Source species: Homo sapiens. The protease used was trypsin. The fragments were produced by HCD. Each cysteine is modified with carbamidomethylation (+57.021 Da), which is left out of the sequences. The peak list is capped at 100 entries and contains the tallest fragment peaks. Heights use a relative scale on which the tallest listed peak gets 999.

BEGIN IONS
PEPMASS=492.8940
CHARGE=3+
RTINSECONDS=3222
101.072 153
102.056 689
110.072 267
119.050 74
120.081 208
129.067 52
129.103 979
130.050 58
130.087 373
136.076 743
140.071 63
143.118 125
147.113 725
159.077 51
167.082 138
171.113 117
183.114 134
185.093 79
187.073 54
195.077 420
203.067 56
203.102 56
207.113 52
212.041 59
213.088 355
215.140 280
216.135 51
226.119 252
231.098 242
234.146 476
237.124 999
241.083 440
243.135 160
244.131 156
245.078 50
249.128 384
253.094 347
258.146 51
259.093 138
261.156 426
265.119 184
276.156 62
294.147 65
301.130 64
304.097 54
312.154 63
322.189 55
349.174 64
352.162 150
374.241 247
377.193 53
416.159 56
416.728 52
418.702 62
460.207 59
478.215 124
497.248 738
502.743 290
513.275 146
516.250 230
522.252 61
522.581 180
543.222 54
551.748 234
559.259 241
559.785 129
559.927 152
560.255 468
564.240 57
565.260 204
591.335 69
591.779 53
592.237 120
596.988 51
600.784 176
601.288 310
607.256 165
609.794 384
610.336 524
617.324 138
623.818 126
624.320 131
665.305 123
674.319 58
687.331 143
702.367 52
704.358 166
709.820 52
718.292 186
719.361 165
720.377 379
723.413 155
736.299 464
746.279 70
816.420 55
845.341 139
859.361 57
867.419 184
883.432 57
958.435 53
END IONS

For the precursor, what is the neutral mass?
The neutral mass is 1475.660 Da, from (m/z − 1.00728) × 3.

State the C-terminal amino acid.
Lysine, i.e. K.

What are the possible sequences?
1. EEVN[+0.9840]HYSNEINK | 0.99

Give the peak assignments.
a1 102.056 | immonium H 110.072 | y1-H2O 129.103 | y1-NH3 130.087 | immonium Y 136.076 | y1 147.113 | a2 231.098 | b2-H2O 241.083 | y2-NH3 244.131 | b2 259.093 | y2 261.156 | internal VN[+0.9840]H 352.162 | y3 374.241 | internal N[+0.9840]HY 416.159 | y8++ 502.743 | y9-NH3++ 551.748 | y9++ 560.255 | b5-H2O 592.237 | y10-H2O++ 600.784 | y10++ 609.794 | y5 617.324 | y11-H2O++ 665.305 | y11++ 674.319 | y6-NH3 687.331 | y6 704.358 | y7 867.419

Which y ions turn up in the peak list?
y1, y2, y3, y5, y6, y7, y8, y9, y10 and y11.

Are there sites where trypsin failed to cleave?
Zero.

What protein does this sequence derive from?
DNA-directed RNA polymerase I subunit RPA1 (POLR1A, O95602), residues 867 to 878.